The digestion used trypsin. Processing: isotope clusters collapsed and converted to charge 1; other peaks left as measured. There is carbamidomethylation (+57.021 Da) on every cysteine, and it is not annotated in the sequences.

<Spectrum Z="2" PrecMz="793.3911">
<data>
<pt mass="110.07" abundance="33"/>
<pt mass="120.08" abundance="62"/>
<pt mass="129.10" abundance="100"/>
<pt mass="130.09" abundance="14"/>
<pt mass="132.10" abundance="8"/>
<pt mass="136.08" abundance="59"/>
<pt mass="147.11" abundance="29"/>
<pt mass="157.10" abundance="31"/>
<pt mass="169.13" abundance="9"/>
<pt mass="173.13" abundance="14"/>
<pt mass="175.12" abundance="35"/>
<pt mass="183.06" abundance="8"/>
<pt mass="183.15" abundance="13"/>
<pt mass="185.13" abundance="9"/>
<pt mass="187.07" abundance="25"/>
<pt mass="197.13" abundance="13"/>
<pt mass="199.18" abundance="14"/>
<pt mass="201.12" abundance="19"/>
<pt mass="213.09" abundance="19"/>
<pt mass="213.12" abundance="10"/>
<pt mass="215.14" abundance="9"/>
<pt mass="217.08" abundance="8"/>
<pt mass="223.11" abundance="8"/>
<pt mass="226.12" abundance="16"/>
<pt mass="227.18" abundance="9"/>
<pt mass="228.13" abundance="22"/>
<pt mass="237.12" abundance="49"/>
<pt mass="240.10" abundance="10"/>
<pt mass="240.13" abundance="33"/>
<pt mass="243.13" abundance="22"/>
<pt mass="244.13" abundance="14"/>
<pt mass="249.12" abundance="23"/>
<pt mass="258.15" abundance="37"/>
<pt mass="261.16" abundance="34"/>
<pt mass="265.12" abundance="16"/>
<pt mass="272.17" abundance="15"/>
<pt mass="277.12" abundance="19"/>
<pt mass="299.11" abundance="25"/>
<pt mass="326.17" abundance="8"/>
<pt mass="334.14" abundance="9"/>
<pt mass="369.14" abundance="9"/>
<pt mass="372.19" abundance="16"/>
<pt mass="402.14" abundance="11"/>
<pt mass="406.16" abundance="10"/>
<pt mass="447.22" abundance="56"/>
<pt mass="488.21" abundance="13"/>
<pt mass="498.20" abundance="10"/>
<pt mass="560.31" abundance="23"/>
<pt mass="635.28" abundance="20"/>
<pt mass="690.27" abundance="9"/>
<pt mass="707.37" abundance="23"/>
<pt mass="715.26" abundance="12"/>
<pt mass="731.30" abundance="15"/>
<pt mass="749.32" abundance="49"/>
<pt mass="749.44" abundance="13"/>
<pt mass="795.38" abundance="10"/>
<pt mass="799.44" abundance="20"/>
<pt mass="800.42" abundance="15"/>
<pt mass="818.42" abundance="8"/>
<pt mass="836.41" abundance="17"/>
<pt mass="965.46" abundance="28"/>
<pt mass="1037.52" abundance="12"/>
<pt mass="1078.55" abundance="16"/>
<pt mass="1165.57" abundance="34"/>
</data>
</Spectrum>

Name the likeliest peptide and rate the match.
1. GVTYSLEEFLGENK (confidence 99%)

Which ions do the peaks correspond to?
120.08 is imm F | 129.10 is a2 | 130.09 is y1-NH3 | 136.08 is imm Y | 147.11 is y1 | 157.10 is b2 | 173.13 is int VT-CO | 187.07 is int GE | 201.12 is int VT | 215.14 is int LE-CO | 237.12 is int TY-CO | 240.13 is b3-H2O | 243.13 is int LE | 244.13 is y2-NH3 | 249.12 is int EF-CO | 258.15 is b3 | 261.16 is y2 | 265.12 is int TY | 277.12 is int EF | 372.19 is y3-H2O | 406.16 is int EEF | 447.22 is y4 | 560.31 is y5 | 707.37 is y6 | 836.41 is y7 | 965.46 is y8 | 1078.55 is y9 | 1165.57 is y10

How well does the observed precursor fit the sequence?
Calculation gives m/z 793.3909, hence an error of +0.3 ppm.

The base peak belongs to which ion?
The signal at m/z 129.10 is annotated a2: the first 2 residues (GV), charge 1+, minus CO.